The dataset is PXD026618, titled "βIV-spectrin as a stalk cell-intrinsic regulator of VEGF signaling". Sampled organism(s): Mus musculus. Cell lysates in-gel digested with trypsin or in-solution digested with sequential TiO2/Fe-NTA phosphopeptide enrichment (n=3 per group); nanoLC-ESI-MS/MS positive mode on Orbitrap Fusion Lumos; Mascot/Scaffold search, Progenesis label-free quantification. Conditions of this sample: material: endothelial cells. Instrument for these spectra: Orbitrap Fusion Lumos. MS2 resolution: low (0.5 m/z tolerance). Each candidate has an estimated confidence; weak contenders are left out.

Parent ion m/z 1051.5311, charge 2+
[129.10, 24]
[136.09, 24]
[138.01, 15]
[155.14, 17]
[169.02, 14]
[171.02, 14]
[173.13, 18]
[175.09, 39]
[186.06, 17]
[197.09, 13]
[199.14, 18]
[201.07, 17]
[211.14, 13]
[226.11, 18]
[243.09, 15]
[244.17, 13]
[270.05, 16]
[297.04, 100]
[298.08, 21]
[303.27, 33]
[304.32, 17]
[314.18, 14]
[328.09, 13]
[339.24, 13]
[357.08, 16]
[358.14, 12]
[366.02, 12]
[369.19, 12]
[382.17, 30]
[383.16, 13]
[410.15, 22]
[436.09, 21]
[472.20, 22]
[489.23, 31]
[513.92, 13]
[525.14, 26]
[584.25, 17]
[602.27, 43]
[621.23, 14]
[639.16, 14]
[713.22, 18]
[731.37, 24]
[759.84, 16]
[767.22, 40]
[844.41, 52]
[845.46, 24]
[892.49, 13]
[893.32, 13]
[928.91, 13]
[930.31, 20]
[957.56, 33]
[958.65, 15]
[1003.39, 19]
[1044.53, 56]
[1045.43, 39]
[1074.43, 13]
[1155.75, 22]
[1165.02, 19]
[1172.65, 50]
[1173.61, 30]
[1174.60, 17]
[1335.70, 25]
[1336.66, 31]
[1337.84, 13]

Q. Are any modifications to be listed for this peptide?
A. Yes, namely cyclisation to pyroglutamate on the N-terminus.

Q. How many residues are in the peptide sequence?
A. It has 18 residues.

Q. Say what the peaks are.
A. immonium Y at 136.09; b2 at 169.02; y1 at 175.09; b3 at 297.04; y2 at 303.27; a4 at 382.17; b4 at 410.15; y4-NH3 at 472.20; y4 at 489.23; b5 at 525.14; y5 at 602.27; b6-H2O at 621.23; b6 at 639.16; y6 at 731.37; b7 at 767.22; y7 at 844.41; y7 isotope at 845.46; b8 at 930.31; y8 at 957.56; y8 isotope at 958.65; y9 at 1044.53; y9 isotope at 1045.43; y10 at 1172.65; y10 isotope at 1173.61; y11 at 1335.70

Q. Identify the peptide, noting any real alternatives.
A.
1) (-17.03)-QGQIDNQYQSLLELGEKR (confidence 99%)

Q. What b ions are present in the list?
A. b2, b3, b4, b5, b6, b7 and b8.